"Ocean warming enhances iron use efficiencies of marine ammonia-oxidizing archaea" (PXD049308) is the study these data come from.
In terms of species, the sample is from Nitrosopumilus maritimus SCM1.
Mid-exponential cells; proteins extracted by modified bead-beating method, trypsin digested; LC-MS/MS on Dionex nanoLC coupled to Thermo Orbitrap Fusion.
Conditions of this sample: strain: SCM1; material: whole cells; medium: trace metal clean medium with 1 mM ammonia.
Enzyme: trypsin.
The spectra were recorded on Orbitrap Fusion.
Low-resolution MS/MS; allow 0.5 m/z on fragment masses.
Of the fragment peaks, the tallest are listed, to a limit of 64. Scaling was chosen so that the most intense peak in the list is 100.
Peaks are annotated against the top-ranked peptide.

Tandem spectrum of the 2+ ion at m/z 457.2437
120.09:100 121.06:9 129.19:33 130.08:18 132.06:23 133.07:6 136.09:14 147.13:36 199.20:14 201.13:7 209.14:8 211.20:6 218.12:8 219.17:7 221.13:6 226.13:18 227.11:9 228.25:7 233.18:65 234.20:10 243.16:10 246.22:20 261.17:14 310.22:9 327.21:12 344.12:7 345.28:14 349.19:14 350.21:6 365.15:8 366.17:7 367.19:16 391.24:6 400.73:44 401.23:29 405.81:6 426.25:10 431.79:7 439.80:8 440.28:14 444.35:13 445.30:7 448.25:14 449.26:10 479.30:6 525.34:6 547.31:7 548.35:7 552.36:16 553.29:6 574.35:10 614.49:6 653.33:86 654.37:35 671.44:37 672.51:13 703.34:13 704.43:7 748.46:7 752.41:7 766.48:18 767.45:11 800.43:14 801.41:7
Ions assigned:
653.33	y6+
233.18	a2+
147.13	y1+
654.37	y6+ M+1
129.19	y1-H2O+
401.23	b4-H2O+
766.48	y7+
367.19	y3+
552.36	y5+
448.25	precursor-H2O++
261.17	b2+
136.09	immonium Y
349.19	y3-H2O+
327.21	y6++
243.16	b2-H2O+
310.22	y2+
547.31	b5+
344.12	b3-H2O+
748.46	y7-H2O+
553.29	y5+ M+1
391.24	a4+
Candidate sequences:
1) FLTGQGYK [very strong, 99%]
Elemental formula: C43H64N10O12; Monoisotopic mass: 912.4705 Da; Error: +2.5 ppm; Share of listed intensity explained: 44%; Backbone bonds with an ion: 6 of 7; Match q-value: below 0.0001; Organism: Nitrosopumilus maritimus; Observed mass: 912.473 Da